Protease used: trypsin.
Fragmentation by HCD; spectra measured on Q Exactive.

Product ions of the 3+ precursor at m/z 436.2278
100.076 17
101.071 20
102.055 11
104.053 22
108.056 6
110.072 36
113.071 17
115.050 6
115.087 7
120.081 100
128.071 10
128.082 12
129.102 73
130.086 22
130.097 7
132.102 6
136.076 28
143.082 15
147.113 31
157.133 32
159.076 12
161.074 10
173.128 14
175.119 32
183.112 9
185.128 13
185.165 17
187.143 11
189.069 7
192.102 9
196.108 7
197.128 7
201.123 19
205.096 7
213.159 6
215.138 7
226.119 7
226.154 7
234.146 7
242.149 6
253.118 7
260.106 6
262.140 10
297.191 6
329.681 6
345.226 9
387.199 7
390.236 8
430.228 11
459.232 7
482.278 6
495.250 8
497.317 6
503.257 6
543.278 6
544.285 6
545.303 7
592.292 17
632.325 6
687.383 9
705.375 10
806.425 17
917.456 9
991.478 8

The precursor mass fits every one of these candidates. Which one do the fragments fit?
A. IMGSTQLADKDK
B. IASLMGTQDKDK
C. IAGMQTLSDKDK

Option C, IAGMQTLSDKDK. Match counts for b and y ions: 5 for A, 5 for B and 8 for C.

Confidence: 0.99
What each peak is: y_1+ at 147.11; y_2+ at 262.14; y_3+ at 390.24; y_5+ at 592.29; y_6+ at 705.38; y_7+ at 806.43; b_2+ at 185.13; b_3+ at 242.15; y_1-H2O+ at 129.10; y_1-NH3+ at 130.09; y_8-NH3++ at 459.23; a_2+ at 157.13; precursor-H2O+++ at 430.23; AGM internal at 260.11; imm(Q) at 101.07; imm(M) at 104.05